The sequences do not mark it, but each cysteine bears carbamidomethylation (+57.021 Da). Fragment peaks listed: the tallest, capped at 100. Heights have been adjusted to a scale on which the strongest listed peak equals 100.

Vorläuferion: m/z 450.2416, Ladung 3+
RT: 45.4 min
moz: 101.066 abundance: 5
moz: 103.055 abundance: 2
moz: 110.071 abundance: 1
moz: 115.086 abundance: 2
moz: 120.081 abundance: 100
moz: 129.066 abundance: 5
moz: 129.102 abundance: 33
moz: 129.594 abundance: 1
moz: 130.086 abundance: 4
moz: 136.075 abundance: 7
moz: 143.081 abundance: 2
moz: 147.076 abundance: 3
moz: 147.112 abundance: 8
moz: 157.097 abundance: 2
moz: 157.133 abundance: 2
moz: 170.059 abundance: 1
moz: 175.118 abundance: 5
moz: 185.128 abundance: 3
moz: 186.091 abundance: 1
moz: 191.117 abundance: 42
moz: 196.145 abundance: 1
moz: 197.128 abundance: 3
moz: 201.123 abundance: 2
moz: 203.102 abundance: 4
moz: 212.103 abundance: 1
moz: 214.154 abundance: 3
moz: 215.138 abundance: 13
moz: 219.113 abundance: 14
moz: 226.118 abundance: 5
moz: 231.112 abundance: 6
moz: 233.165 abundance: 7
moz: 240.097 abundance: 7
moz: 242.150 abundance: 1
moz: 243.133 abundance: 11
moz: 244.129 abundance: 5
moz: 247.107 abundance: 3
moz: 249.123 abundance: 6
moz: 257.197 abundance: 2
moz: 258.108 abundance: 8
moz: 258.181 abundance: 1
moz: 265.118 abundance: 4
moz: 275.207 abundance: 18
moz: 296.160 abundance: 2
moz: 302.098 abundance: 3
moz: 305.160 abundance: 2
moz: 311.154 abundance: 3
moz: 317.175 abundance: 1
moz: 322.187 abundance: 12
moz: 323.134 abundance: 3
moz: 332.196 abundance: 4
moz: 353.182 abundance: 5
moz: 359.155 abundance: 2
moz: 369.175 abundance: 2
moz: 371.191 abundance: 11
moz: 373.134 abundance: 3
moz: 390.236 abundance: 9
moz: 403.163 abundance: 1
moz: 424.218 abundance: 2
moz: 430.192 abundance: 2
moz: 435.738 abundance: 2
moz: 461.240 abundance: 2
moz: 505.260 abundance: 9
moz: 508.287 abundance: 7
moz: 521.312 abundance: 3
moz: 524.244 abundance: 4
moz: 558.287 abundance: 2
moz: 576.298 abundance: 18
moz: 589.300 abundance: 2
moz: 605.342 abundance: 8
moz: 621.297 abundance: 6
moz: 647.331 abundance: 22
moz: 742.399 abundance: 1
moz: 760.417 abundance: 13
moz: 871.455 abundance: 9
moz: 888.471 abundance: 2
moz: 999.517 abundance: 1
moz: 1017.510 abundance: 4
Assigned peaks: [(115.09, "int AA-CO"), (120.08, "Imm-F"), (129.10, "y1-H2O"), (129.59, "y2-NH3 2+"), (130.09, "y1-NH3"), (143.08, "int AA"), (147.11, "y1"), (157.13, "int LA-CO"), (185.13, "int LA"), (191.12, "a2"), (214.15, "int QL-CO"), (215.14, "int LE-CO"), (219.11, "b2"), (240.10, "int EQ-H2O"), (242.15, "int QL"), (243.13, "int LE"), (244.13, "y4-H2O 2+"), (257.20, "y2-H2O"), (258.11, "int EQ"), (258.18, "y2-NH3"), (275.21, "y2"), (302.10, "int ADD"), (332.20, "b3"), (353.18, "int LEQ-H2O"), (359.16, "int DDK"), (371.19, "int LEQ"), (373.13, "int AADD"), (390.24, "y3"), (430.19, "int ADDK"), (435.74, "y8-H2O 2+"), (461.24, "b4"), (505.26, "y4"), (558.29, "y5-H2O"), (576.30, "y5"), (589.30, "b5"), (647.33, "y6"), (742.40, "y7-H2O"), (760.42, "y7"), (871.46, "y8-NH3"), (888.47, "y8"), (999.52, "y9-H2O"), (1017.51, "y9")]
Top candidate: AFLEQLAADDKK (prob. 0.99)
Mods: none
Formula: C60H97N15O20
Calculated monoisotopic mass: 1347.7034 Da
Backbone bonds with an ion: 10 of 11
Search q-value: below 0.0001
From protein: Chaperone protein HtpG (htpG, A0AA87NRT2)
Protein positions: 103-114
Order not shown by the fragments: A1-F2

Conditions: Conditions of this sample: material: cell pellet. The sample was digested using trypsin. Note that the instrument was Q Exactive.